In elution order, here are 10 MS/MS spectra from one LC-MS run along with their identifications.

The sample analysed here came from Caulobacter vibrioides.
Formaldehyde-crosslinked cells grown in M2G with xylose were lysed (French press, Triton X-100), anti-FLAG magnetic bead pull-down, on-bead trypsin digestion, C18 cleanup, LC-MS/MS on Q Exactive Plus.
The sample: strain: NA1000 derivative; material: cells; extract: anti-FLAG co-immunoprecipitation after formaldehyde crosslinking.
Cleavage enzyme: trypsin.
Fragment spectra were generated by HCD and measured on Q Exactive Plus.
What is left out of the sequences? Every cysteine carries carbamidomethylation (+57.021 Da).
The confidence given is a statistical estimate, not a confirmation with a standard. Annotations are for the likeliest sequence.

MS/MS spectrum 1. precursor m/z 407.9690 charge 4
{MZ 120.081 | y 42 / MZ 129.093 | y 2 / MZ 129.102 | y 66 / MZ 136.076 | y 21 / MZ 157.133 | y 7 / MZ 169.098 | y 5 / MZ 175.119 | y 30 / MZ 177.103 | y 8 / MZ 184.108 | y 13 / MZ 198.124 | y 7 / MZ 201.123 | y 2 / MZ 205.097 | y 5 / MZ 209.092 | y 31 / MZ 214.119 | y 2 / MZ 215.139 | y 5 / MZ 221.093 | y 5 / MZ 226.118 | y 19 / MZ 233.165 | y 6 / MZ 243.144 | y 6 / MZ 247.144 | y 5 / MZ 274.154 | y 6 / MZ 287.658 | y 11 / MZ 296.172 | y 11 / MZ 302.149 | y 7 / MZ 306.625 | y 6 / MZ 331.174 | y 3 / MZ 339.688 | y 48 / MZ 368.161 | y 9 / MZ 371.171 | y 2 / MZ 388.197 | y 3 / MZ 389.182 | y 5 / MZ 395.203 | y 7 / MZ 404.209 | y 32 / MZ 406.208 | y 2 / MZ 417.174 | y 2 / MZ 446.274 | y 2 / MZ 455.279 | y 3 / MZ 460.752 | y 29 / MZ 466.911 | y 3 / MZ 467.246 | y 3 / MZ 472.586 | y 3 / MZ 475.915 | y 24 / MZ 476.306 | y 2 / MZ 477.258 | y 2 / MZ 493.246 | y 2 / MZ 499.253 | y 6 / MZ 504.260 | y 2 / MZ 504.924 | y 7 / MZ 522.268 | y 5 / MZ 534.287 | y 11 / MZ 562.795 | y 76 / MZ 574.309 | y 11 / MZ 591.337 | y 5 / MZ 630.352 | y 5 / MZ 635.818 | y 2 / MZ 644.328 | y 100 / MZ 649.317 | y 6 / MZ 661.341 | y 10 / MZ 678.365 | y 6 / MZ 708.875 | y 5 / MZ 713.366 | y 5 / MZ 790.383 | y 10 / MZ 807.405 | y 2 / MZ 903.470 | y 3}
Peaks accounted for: y1 = 175.119; y4 = 591.337; y4++ = 296.172; y5 = 678.365; y5++ = 339.688; y6 = 807.405; y6++ = 404.209; y7++ = 460.752; y8++ = 534.287; y9++ = 562.795; y10++ = 644.328; y11+++ = 472.586; b2 = 214.119; y3-NH3 = 477.258; y4-NH3 = 574.309; y4-NH3++ = 287.658; y5-NH3 = 661.341; y5-NH3++ = 331.174; y6-NH3 = 790.383; y6-H2O++ = 395.203; y7-NH3 = 903.470; y10-NH3++ = 635.818; b8-H2O++ = 467.246; internal GF-CO = 177.103; internal GF = 205.097; internal YG = 221.093; internal NK = 243.144; internal YGF = 368.161; internal NKY = 406.208; internal SPYR = 504.260; Imm-F = 120.081; Imm-Y = 136.076
Possible peptides:
1. VNKYGFIESPYRR 99%
Formula: C75H113N21O20

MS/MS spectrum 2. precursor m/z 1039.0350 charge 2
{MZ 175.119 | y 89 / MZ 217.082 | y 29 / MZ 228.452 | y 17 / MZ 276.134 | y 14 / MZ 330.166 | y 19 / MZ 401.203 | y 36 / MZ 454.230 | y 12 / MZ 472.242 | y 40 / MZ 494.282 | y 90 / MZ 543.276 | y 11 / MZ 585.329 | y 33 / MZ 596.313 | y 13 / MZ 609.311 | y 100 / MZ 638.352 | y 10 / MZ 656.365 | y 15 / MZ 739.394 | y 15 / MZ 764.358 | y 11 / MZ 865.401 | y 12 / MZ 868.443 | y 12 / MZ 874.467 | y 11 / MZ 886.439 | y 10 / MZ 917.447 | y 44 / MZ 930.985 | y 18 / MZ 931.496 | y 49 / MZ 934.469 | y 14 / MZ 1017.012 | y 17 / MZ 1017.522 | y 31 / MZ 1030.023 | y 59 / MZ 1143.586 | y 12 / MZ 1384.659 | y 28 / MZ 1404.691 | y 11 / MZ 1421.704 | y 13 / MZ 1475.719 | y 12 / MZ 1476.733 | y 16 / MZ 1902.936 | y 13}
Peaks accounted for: y1 = 175.119; y3 = 494.282; y4 = 609.311; y7 = 934.469; y10++ = 596.313; y12 = 1421.704; y16++ = 874.467; y17++ = 930.985; b2 = 217.082; b3 = 330.166; b4 = 401.203; b5 = 472.242; b6 = 585.329; b7 = 656.365; b9 = 886.439; b12 = 1143.586; b18 = 1902.936; y7-NH3 = 917.447; y12-NH3 = 1404.691; y13-NH3 = 1475.719; b5-H2O = 454.230; b7-H2O = 638.352; b8-H2O = 739.394; b9-H2O = 868.443; prec-H2O++ = 1030.023; y13-NH3 iso1 = 1476.733
Possible peptides:
1. SEIAALATETGVPIDDYRR 99%
Formula: C89H145N25O32

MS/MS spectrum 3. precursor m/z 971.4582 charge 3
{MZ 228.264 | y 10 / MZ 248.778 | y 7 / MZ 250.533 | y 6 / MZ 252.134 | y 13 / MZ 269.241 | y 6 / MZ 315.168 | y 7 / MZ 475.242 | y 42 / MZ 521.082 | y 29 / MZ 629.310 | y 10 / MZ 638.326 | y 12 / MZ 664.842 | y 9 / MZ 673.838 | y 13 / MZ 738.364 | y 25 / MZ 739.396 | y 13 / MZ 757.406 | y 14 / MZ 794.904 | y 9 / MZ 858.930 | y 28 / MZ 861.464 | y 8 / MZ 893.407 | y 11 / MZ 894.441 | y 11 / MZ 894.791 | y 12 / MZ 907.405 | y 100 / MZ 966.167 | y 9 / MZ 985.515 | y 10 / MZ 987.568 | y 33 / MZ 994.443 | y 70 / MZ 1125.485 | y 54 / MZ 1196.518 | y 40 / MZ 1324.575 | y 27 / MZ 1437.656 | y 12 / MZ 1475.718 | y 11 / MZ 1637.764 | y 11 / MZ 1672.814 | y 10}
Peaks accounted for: y3 = 475.242; y7 = 907.405; y8 = 994.443; y9 = 1125.485; y10 = 1196.518; y11 = 1324.575; y12 = 1437.656; y14 = 1637.764; b7 = 893.407; b11++ = 638.326; b12++ = 673.838; b13 = 1475.718; b13++ = 738.364; b14++ = 794.904; b15++ = 858.930; b16++ = 894.441; b11-H2O++ = 629.310; b12-H2O++ = 664.842
Possible peptides:
1. DRDKTYNPATLAELQAMSPGYDWNR 90%
Formula: C126H190N36O42S

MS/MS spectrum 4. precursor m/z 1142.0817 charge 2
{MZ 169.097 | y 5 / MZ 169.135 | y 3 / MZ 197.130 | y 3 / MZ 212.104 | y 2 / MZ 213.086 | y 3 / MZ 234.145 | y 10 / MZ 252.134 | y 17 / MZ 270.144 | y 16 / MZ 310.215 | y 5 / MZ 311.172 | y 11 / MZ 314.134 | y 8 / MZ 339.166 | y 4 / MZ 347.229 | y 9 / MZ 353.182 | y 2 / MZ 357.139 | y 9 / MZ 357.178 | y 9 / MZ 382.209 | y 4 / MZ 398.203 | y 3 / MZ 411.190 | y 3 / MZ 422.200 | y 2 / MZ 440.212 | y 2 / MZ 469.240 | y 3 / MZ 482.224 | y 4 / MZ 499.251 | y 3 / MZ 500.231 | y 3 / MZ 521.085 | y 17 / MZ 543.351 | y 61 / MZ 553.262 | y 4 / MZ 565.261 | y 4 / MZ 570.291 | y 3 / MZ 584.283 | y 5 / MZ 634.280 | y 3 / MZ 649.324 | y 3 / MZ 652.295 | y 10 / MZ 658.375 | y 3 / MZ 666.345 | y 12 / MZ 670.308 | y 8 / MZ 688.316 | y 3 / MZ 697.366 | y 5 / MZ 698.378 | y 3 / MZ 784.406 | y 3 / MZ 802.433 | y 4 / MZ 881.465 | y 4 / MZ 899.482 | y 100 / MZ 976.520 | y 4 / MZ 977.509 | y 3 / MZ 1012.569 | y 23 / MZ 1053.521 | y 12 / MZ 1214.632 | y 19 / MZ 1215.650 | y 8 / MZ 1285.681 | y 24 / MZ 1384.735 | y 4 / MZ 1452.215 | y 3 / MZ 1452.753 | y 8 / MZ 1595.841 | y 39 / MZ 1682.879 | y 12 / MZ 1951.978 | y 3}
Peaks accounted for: y2 = 234.145; y3 = 347.229; y5 = 543.351; y6 = 658.375; y8 = 802.433; y9 = 899.482; y10 = 1012.569; y12 = 1214.632; y13 = 1285.681; y14 = 1384.735; y16 = 1595.841; y17 = 1682.879; y20++ = 976.520; b5 = 500.231; b7 = 688.316; y9-H2O = 881.465; b2-H2O = 213.086; b3-H2O = 314.134; b4-H2O = 411.190; b5-H2O = 482.224; b7-H2O = 670.308; internal PA = 169.097; internal PV-CO = 169.135; internal PV = 197.130; internal PN = 212.104; internal TPA-H2O = 252.134; internal TPA = 270.144; internal PVL = 310.215; internal PNV = 311.172; internal PGSD = 357.139; internal PATS = 357.178; internal PNVA = 382.209; internal SPNV = 398.203; internal PGSDPV = 553.262; internal PNVAAM = 584.283
Possible peptides:
1. ETTPATSPNVAAMLPGSDPVLSK 99%
Formula: C98H163N25O35S

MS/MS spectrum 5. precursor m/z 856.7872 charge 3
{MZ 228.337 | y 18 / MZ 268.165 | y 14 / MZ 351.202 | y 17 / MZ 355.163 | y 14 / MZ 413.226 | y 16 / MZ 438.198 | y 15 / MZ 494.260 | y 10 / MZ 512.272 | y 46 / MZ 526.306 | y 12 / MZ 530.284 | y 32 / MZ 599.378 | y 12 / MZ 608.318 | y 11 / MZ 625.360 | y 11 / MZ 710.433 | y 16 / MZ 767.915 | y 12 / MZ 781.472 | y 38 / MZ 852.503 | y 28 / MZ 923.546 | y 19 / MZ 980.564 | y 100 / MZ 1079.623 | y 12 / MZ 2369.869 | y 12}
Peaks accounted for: y3 = 413.226; y4 = 526.306; y6 = 710.433; y7 = 781.472; y8 = 852.503; y9 = 923.546; y10 = 980.564; y11 = 1079.623; y15++ = 767.915; internal PQE = 355.163
Possible peptides:
1. DKGDLVFTASPQETVGAAAALLHTR 90%
Formula: C112H182N32O37

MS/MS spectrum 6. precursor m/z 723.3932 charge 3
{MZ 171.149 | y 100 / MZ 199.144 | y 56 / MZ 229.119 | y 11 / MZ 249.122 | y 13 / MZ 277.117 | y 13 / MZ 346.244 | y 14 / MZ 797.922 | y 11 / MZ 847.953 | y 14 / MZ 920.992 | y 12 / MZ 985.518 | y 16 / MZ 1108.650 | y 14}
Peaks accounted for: y3 = 346.244; y10 = 1108.650; y14++ = 797.922; y16++ = 920.992; y17++ = 985.518; b2 = 199.144; a2 = 171.149; internal VE = 229.119; internal EF-CO = 249.122; internal EF = 277.117
Possible peptides:
1. VVEFVDEEIEALQHAIAKK 90%
Formula: C98H158N24O31

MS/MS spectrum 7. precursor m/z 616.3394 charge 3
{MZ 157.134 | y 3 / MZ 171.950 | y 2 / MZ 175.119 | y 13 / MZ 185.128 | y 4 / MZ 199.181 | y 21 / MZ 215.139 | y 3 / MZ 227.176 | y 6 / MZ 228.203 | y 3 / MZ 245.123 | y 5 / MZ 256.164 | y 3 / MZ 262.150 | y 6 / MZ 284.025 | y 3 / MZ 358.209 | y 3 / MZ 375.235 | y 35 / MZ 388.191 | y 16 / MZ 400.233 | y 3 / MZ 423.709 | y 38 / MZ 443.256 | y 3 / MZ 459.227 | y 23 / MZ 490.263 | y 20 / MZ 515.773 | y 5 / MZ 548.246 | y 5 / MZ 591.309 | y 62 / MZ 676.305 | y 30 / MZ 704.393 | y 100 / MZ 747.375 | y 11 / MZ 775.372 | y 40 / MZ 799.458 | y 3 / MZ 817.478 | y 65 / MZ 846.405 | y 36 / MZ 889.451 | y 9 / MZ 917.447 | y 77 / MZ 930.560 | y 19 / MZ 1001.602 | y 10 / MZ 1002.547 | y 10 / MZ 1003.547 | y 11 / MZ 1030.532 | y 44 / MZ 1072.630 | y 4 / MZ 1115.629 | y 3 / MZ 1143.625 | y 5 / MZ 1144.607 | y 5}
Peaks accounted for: y1 = 175.119; y2 = 262.150; y3 = 375.235; y4 = 490.263; y5 = 591.309; y6 = 704.393; y7 = 817.478; y8 = 930.560; y9 = 1001.602; y10 = 1072.630; b4 = 548.246; b6 = 676.305; b7 = 775.372; b7++ = 388.191; b8 = 846.405; b8++ = 423.709; b9 = 917.447; b9++ = 459.227; b10 = 1030.532; b10++ = 515.773; b11 = 1143.625; y2-NH3 = 245.123; y3-NH3 = 358.209; y7-H2O++ = 400.233; a7 = 747.375; a9 = 889.451; internal AL-CO = 157.134; internal AL = 185.128; internal LI-CO = 199.181; internal IT = 215.139; internal LI = 227.176; internal AAL = 256.164
Possible peptides:
1. RFEDAGVAALIITDISR 99%
Formula: C81H135N23O26

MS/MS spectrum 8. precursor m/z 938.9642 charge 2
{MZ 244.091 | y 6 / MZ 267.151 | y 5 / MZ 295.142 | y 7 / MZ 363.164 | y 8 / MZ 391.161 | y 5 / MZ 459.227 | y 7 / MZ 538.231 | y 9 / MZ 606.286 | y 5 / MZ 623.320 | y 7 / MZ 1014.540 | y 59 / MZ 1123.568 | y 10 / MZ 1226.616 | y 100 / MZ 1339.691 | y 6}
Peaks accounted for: y8 = 1014.540; y10 = 1226.616; y11 = 1339.691; b3 = 244.091; b4 = 391.161; b5 = 538.231; a4 = 363.164; internal FF-CO = 267.151; internal FF = 295.142
Possible peptides:
1. GADFFLPDPVVQTEWR 90%
Formula: C88H125N21O25

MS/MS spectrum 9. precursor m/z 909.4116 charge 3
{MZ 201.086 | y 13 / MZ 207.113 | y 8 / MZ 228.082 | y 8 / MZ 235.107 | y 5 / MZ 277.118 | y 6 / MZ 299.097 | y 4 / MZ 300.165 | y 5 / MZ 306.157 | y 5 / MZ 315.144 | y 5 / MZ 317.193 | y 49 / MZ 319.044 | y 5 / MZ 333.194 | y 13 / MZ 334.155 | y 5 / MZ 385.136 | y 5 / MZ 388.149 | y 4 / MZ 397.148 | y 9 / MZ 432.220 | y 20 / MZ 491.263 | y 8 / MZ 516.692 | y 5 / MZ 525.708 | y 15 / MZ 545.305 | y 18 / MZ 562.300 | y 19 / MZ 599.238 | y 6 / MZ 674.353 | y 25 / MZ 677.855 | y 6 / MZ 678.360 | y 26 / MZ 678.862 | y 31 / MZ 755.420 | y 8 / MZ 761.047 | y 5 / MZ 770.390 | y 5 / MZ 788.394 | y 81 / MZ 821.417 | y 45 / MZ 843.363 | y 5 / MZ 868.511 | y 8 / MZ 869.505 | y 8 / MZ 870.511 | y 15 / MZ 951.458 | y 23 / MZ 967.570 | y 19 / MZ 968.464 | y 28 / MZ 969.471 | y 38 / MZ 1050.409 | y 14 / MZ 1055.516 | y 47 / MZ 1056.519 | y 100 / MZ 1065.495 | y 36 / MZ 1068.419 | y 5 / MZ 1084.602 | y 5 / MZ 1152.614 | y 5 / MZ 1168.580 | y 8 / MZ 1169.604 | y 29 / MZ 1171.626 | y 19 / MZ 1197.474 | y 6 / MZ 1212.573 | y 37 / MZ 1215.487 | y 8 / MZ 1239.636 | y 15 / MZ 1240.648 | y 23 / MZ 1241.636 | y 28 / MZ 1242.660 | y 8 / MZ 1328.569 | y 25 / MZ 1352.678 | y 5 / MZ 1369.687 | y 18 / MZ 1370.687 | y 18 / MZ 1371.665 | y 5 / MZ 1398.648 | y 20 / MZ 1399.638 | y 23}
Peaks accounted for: y2 = 333.194; y4 = 491.263; y5 = 562.300; y7 = 788.394; y8 = 951.458; y9 = 1065.495; y10 = 1212.573; y11 = 1398.648; b4 = 397.148; b11 = 1068.419; b12 = 1215.487; b13 = 1328.569; y7-H2O = 770.390; b11-H2O = 1050.409; b11-H2O++ = 525.708; b12-H2O = 1197.474; b12-H2O++ = 599.238; internal DPDG = 385.136
Possible peptides:
1. GSHDPDGDSLSFLWFNYPEAGTWK 90%
Formula: C126H168N30O39
Probable second peptide in the scan: KIAQWQLVDSNAEALSFFELDAAR/3 at m/z 908.13, with y3 = 317.193; y4 = 432.220; y5 = 545.305; b6 = 755.420; y7 = 821.417; b8 = 967.570; y9 = 1055.516; y11 = 1239.636

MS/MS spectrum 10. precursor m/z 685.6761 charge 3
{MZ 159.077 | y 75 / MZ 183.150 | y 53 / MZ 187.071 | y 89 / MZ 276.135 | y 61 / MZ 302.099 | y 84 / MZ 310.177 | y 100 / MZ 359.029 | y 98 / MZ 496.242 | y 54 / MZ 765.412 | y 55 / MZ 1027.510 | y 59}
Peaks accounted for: y2 = 310.177; y4 = 496.242; y7 = 765.412; y9 = 1027.510; b2 = 187.071; b3 = 302.099; a2 = 159.077; internal FQ = 276.135
Possible peptides:
1. DADAPIFQVADFGLVADYK 90%
Formula: C95H139N21O30